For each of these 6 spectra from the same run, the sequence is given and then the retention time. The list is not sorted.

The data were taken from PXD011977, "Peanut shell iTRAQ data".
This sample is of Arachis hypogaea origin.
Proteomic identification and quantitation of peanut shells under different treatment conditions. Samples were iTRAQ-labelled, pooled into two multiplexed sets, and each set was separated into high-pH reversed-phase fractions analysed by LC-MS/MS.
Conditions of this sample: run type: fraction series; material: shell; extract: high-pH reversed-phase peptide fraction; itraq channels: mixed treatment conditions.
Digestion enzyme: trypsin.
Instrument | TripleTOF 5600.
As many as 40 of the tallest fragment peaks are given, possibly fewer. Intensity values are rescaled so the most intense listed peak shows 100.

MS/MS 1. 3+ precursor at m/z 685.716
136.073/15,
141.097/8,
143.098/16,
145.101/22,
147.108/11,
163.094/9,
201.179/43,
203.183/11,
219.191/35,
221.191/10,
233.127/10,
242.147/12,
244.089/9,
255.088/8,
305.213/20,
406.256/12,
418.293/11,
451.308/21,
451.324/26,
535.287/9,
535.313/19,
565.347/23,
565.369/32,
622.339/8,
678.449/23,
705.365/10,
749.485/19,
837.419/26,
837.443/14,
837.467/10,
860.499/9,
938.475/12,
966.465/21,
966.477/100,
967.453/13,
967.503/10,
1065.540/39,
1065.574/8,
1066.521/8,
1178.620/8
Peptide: [+304.2054]-TESTNEVLQAINK[+304.2054]
Estimated confidence: 99%
Peak annotations:
305.213	whole tag
406.256	b1
451.324	y1
535.313	b2
565.369	y2
622.339	b3
678.449	y3
705.365	b4-H2O
749.485	y4
837.419	b5
860.499	y5-NH3
938.475	a6
966.465	b6
1065.540	b7
1178.620	b8
Retention time: 25.7 min

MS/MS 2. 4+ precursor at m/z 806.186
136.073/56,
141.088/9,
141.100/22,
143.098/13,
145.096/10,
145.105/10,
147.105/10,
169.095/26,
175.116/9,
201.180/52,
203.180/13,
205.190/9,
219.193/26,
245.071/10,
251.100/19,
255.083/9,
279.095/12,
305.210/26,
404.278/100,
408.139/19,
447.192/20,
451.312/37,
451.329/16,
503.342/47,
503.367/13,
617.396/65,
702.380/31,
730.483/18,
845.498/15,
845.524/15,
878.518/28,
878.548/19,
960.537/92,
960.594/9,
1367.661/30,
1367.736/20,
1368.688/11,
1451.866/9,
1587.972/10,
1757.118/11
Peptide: [+304.2054]-VVNIDDYEDVPAYDELALK[+304.2054]K[+304.2054]
Estimated confidence: 99%
Peak annotations:
141.100	internal-PA-CO
169.095	internal-PA
251.100	internal-DY-CO
279.095	internal-DY
305.210	whole tag
404.278	b1
408.139	internal-DYE
451.312	y1
503.342	b2
617.396	b3
730.483	b4
845.498	b5
878.518	y10(2+)
960.537	b6
1367.661	b9
1587.972	y8
Retention time: 38.6 min

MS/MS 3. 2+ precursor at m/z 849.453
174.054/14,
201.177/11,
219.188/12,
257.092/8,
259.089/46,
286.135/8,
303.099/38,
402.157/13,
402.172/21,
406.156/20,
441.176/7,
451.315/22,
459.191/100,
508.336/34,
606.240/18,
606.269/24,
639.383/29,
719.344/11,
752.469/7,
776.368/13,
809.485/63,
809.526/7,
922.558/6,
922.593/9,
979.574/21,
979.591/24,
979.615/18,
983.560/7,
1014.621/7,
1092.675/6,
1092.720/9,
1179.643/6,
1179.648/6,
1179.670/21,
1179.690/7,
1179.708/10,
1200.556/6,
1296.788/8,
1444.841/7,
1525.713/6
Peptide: [+42.0106]-MEVGFLGLGIMGK[+304.2054]
Estimated confidence: 99%
Peak annotations:
303.099	b2
402.172	b3
441.176	b4-H2O
451.315	y1
459.191	b4
508.336	y2
606.269	b5
639.383	y3
719.344	b6
752.469	y4
776.368	b7
809.485	y5
922.558	y6
979.591	y7
1092.675	y8
1296.788	y10
Retention time: 59.6 min

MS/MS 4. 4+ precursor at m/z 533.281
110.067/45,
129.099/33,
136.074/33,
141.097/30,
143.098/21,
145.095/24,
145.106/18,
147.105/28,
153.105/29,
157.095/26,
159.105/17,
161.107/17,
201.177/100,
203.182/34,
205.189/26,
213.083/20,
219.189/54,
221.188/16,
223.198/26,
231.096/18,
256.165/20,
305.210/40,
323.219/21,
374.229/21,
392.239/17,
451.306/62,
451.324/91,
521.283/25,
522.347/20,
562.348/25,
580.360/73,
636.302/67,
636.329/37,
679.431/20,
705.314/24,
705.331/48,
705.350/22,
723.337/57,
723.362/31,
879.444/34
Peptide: [+304.2054]-SEDSVGVETENVEK[+304.2054]
Estimated confidence: 99%
Peak annotations:
256.165	internal-VGV
305.210	whole tag
392.239	b1
451.324	y1
521.283	b2
562.348	y2-H2O
580.360	y2
636.302	b3
679.431	y3
705.331	b4-H2O
723.337	b4
879.444	b6
Retention time: 9.7 min

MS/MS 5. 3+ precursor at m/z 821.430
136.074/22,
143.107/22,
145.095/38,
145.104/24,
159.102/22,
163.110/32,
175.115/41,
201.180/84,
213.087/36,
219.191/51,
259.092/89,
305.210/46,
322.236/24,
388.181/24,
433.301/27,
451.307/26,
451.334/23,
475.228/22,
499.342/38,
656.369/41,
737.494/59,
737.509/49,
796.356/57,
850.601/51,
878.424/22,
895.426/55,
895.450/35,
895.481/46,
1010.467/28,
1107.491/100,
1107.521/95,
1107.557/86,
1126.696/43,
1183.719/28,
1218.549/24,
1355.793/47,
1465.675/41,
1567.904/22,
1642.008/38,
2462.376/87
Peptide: [+304.2054]-K[+304.2054]IFETQPDVYNNTER
Estimated confidence: 99%
Peak annotations:
136.074	Y immonium
388.181	y3-NH3
499.342	b3(2+)
737.509	b1
796.356	y6
850.601	b2
895.426	y7
1010.467	y8
1107.521	y9
1126.696	b4
1218.549	y10-NH3
1355.793	b6
1465.675	y12
1567.904	b8
Retention time: 16.9 min

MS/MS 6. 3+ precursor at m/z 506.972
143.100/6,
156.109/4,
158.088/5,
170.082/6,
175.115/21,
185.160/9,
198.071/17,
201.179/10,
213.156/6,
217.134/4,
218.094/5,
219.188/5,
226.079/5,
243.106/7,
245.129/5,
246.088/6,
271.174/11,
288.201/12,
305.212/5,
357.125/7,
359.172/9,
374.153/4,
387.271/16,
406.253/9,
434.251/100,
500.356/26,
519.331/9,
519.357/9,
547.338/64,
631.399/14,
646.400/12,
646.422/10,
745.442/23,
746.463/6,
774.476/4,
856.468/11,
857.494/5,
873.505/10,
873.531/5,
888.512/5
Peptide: [+304.2054]-ELVQNMLVLR
Estimated confidence: 99%
Peak annotations:
271.174	y2-NH3
288.201	y2
305.212	whole tag
387.271	y3
406.253	a1
434.251	b1
500.356	y4
547.338	b2
631.399	y5
646.400	b3
745.442	y6
774.476	b4
856.468	y7-NH3
873.505	y7
888.512	b5
Retention time: 39.8 min